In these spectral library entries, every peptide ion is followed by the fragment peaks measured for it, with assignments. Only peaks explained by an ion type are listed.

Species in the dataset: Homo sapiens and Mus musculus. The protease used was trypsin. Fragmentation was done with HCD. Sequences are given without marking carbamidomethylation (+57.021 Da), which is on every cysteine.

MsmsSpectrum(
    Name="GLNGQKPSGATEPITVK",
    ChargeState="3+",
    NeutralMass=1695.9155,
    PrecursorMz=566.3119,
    mz_array=[129.102, 130.086, 143.118, 147.112, 171.113, 172.071, 183.149, 186.088, 203.102, 211.143, 231.097, 246.181, 257.161, 279.187, 285.156, 294.181, 300.130, 312.191, 324.165, 347.229, 541.292, 550.301, 557.365, 560.305, 605.339, 614.353, 668.393, 686.409, 706.890, 754.904, 755.401, 763.912, 787.452, 839.431, 858.484, 893.450, 910.472, 915.510, 1002.541, 1081.588, 1099.597, 1227.698],
    intensity_array=[381, 57, 999, 113, 246, 46, 25, 34, 35, 25, 45, 52, 21, 54, 35, 62, 127, 52, 19, 114, 20, 22, 392, 23, 24, 89, 27, 74, 78, 39, 101, 222, 128, 26, 42, 28, 34, 37, 46, 70, 473, 21],
    annotation=["y(1)-H2O+", "y(1)-NH3+", "a(2)+", "y(1)+", "b(2)+", "NG internal", "PI-CO internal", "GQ internal", "TE-CO internal", "PI internal", "TE internal", "y(2)+", "a(3)+", "y(5)++", "b(3)+", "PIT-H2O internal", "NGQ internal", "PIT internal", "b(4)-H2O+", "y(3)+", "y(11)-H2O++", "y(11)++", "y(5)+", "prec-H2O+++", "y(12)-H2O++", "y(12)++", "y(6)-H2O+", "y(6)+", "y(14)++", "y(15)-H2O++", "y(15)-NH3++", "y(15)++", "y(7)+", "b(9)+", "y(8)+", "b(10)-NH3+", "b(10)+", "y(9)+", "y(10)+", "y(11)-H2O+", "y(11)+", "y(12)+"]
)
Probability correct: 0.99

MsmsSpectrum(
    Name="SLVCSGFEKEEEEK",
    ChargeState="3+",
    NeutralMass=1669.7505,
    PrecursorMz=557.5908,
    mz_array=[120.080, 129.102, 130.086, 147.112, 173.128, 201.123, 258.146, 276.156, 606.274, 686.290, 735.827, 791.380, 920.410, 1211.528],
    intensity_array=[58, 999, 92, 224, 504, 168, 45, 39, 99, 295, 200, 37, 42, 131],
    annotation=["Imm-F", "y(1)-H2O+", "y(1)-NH3+", "y(1)+", "a(2)+", "b(2)+", "y(2)-H2O+", "y(2)+", "y(10)++", "y(11)++", "y(12)++", "y(6)+", "y(7)+", "y(10)+"]
)
Probability correct: 0.99

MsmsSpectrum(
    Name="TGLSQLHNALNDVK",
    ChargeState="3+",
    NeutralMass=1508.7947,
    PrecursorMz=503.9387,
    mz_array=[110.071, 129.102, 130.086, 131.081, 147.113, 159.076, 246.181, 455.741, 475.252, 512.284, 567.800, 619.828, 659.373, 676.371, 704.880, 773.415, 910.473, 1023.551],
    intensity_array=[718, 999, 544, 411, 919, 538, 662, 202, 117, 113, 122, 723, 174, 285, 495, 469, 585, 189],
    annotation=["Imm-H", "y(1)-H2O+", "y(1)-NH3+", "a(2)+", "y(1)+", "b(2)+", "y(2)+", "y(8)++", "y(4)+", "y(9)++", "y(10)-NH3++", "y(11)++", "y(6)+", "y(12)++", "y(13)++", "y(7)+", "y(8)+", "y(9)+"]
)
Probability correct: 0.99

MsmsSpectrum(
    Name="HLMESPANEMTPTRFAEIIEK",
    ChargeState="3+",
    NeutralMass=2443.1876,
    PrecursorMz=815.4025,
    mz_array=[110.071, 129.102, 130.086, 147.113, 223.155, 251.150, 258.144, 276.155, 364.180, 382.192, 389.239, 502.324, 511.235, 598.267, 621.269, 702.356, 766.351, 809.396, 809.742, 907.430, 923.974, 958.475, 967.487, 971.941, 1009.445, 1019.484, 1019.985, 1023.508, 1028.486, 1032.010, 1085.033, 1089.028, 1097.533, 1140.491, 1149.555, 1154.067, 1203.676, 1304.736],
    intensity_array=[817, 191, 152, 306, 796, 999, 239, 292, 249, 125, 152, 69, 114, 131, 65, 59, 73, 147, 102, 83, 345, 41, 269, 385, 85, 45, 61, 57, 358, 269, 173, 64, 957, 42, 152, 332, 225, 103],
    annotation=["Imm-H", "y(1)-H2O+", "y(1)-NH3+", "y(1)+", "a(2)+", "b(2)+", "y(2)-H2O+", "y(2)+", "b(3)-H2O+", "b(3)+", "y(3)+", "y(4)+", "b(4)+", "b(5)+", "b(11)++", "PTRFAE internal", "b(7)+", "prec-H2O+++", "prec-NH3+++", "b(16)++", "y(16)++", "y(17)-H2O++", "y(17)++", "b(17)++", "b(9)+", "b(18)-H2O++", "b(18)-NH3++", "y(18)-NH3++", "b(18)++", "y(18)++", "b(19)++", "y(19)-NH3++", "y(19)++", "b(10)+", "b(20)++", "y(20)++", "y(10)+", "y(11)+"]
)
Probability correct: 0.99

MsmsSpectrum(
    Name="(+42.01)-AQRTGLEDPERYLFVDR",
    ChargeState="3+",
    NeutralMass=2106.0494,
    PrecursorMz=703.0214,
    mz_array=[120.081, 136.076, 175.118, 589.302, 597.816, 655.327, 697.024, 697.348, 798.406, 804.902, 812.424, 855.425, 859.928, 913.435, 966.973],
    intensity_array=[133, 106, 194, 52, 999, 52, 37, 48, 48, 29, 30, 44, 30, 633, 126],
    annotation=["Imm-F", "Imm-Y", "y(1)+", "y(9)-NH3++", "y(9)++", "y(10)++", "prec-H2O+++", "prec-NH3+++", "b(7)+", "y(13)++", "y(6)+", "y(14)++", "b(14)++", "b(8)+", "b(16)++"]
)
Probability correct: 0.99